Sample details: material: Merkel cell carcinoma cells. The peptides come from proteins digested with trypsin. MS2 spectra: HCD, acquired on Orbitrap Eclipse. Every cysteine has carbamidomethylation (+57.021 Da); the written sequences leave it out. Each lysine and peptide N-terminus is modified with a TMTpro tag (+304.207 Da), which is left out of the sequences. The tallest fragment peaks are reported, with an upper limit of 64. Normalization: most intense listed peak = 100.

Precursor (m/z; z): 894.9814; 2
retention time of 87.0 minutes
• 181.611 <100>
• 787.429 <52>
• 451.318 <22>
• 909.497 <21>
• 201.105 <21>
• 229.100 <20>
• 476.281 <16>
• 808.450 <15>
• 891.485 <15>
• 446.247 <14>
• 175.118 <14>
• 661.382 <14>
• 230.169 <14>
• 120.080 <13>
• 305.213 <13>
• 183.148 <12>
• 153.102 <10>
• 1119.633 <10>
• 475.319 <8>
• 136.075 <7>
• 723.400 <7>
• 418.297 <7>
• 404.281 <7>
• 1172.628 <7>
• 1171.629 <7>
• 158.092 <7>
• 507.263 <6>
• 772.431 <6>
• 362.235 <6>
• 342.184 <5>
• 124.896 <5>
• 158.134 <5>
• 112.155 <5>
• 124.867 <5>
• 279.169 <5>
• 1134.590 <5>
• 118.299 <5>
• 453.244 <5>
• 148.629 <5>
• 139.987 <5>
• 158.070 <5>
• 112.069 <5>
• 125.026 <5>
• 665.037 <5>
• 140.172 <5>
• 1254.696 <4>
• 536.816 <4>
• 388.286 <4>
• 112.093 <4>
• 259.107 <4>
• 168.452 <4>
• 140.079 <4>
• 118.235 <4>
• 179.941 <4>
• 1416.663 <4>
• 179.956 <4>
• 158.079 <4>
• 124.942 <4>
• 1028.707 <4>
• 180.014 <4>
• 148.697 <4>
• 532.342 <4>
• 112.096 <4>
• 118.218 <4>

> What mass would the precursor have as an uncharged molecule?
It is 1787.948 Da, since (m/z − 1.00728) × 2 gives that value.

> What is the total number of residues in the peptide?
Residue count: 13.

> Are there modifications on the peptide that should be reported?
Nope.

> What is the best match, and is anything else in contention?
GLGEFTPLYPMLF (confident, 99%)

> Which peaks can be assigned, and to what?
ion	m/z
F immonium	120.08
Y immonium	136.08
y2+	279.17
cleaved tag	305.21
b1+	362.24
b2+	475.32
y4+	507.26
b3+	532.34
b4+	661.38
b5+	808.45
b6-H2O+	891.49
b6+	909.50
b8+	1119.63

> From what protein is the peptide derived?
Selenocysteine lyase (SCLY, Q96I15), residues 272 to 284.

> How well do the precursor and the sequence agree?
Theoretical m/z = 894.9819, thus error = -0.6 ppm.